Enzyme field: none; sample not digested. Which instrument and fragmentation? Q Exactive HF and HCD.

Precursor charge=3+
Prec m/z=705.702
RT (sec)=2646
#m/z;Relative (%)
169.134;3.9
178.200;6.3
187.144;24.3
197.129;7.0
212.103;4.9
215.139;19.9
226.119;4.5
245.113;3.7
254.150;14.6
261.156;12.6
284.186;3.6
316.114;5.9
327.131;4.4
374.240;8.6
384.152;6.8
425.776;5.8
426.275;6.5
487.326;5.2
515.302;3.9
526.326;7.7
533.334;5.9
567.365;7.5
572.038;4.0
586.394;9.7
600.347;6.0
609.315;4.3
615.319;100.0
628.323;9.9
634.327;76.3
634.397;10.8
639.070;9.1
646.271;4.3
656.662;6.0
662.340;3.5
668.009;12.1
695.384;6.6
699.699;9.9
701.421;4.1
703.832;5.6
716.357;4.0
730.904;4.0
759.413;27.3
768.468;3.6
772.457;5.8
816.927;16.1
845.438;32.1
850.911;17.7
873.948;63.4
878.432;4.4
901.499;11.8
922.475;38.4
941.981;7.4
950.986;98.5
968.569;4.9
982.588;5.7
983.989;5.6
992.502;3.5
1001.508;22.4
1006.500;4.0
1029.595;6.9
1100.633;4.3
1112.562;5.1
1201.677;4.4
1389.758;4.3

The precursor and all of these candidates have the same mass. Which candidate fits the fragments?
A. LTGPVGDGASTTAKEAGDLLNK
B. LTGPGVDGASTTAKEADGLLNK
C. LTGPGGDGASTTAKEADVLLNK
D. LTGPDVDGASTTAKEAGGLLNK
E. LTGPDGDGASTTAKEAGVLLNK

The answer is C.

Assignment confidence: 0.99
Assignments:
* 187.144 = a2
* 197.129 = b2-18
* 212.103 = int. GPG
* 215.139 = b2
* 254.150 = b3-18
* 261.156 = y2
* 316.114 = int. EAD
* 327.131 = int. PGGD
* 374.240 = y3
* 384.152 = int. PGGDG
* 487.326 = y4
* 515.302 = y9(2+)
* 586.394 = y5
* 615.319 = y19(3+)
* 634.327 = y20(3+)
* 668.009 = y21(3+)
* 695.384 = y13(2+)
* 699.699 = prec-18(3+)
* 701.421 = y6
* 730.904 = y14(2+)
* 759.413 = y15(2+)
* 772.457 = y7
* 816.927 = y16(2+)
* 845.438 = y17(2+)
* 873.948 = y18(2+)
* 901.499 = y8
* 922.475 = y19(2+)
* 941.981 = y20-18(2+)
* 950.986 = y20(2+)
* 992.502 = y21-18(2+)
* 1001.508 = y21(2+)
* 1029.595 = y9
* 1100.633 = y10
* 1201.677 = y11
* 1389.758 = y13